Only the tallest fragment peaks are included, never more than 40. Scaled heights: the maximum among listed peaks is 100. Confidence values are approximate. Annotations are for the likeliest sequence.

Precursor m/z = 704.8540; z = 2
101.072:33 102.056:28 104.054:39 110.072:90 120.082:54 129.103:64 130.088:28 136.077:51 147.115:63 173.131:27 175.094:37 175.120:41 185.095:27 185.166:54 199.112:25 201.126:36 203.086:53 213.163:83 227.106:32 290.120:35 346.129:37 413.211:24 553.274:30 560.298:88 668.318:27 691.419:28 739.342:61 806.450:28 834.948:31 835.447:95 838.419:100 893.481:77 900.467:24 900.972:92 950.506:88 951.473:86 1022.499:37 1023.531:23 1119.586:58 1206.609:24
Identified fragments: 147.115 is y1 +K, 691.419 is y6, 806.450 is y7 +D, 893.481 is y8 +S, 1119.586 is y10 +PE, 560.298 is y10^2, 1206.609 is y11 +S, 203.086 is b2 +MA, 290.120 is b3 +S, 129.103 is y1-H2O, 130.088 is y1-NH3, 175.094 is a2, 102.056 is imm E, 104.054 is imm M, 120.082 is imm F
Rank 1: MASPESDFGINLK (0.99)
Mods: none; Formula: C61H97N15O21S; Calculated monoisotopic mass: 1407.6704 Da; Backbone bonds with an ion: 6 of 12; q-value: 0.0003; Termini: one end was not made by the enzyme; Residues the ladder does not order: M1-A2, P4-E5, F8-L12

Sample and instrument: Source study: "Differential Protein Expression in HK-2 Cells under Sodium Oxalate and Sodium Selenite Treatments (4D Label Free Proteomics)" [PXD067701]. Sample origin: Homo sapiens. Human proximal tubular HK-2 cells were exposed to sodium oxalate (with sodium selenite also studied) to investigate oxalate-induced injury and ferroptosis by label-free proteomics. These runs hold untreated HK-2 cells and sodium oxalate-treated cells, three replicates each. Experimental condition: strain: HK-2; material: cells. The peptides come from proteins digested with trypsin. Fragment spectra were generated by HCD and measured on Q Exactive.